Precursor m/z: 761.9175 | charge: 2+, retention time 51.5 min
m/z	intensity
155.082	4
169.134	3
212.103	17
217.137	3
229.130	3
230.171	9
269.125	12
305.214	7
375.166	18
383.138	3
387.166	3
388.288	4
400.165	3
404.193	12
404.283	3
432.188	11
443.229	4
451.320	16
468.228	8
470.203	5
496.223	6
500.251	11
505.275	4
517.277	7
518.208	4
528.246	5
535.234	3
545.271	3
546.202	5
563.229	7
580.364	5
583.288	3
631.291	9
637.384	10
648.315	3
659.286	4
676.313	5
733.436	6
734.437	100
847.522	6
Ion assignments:
y_1 +K(tmtpro): 451.320
y_2 +E: 580.364
y_3 +G: 637.384
y_4 +P: 734.437
y_5 +I: 847.522
b_6: 676.313
b_5-NH3: 496.223
b_6-NH3: 659.286
a_2: 217.137
a_6: 648.315
internal-GP: 155.082
internal-PN: 212.103
internal-GPN: 269.125
internal-PNY: 375.166
internal-MGPN: 400.165
internal-GPNY: 432.188
cleaved tag: 305.214
Candidate sequences:
1) IMGPNYIPGEK(tmtpro), 0.99
Mods: a TMTpro tag on K11; Chemical formula: C63[13C]7H112N14[15N]2O19S; Calculated monoisotopic mass: 1521.8186 Da; Precursor mass error: +1.2 ppm; Matched intensity: 65%; Bond coverage: 5 of 10; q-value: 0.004; From protein: Elongation factor 2 (LOS1, Q9ASR1); Observed mass: 1521.820 Da; Order taken from the database: I1-Y6

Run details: The sample is from Arabidopsis thaliana. Experimental condition: material: seedlings; medium: MS solid medium. Digestion: trypsin. The mass spectrometer used was Q Exactive HF, with HCD as the fragmentation method.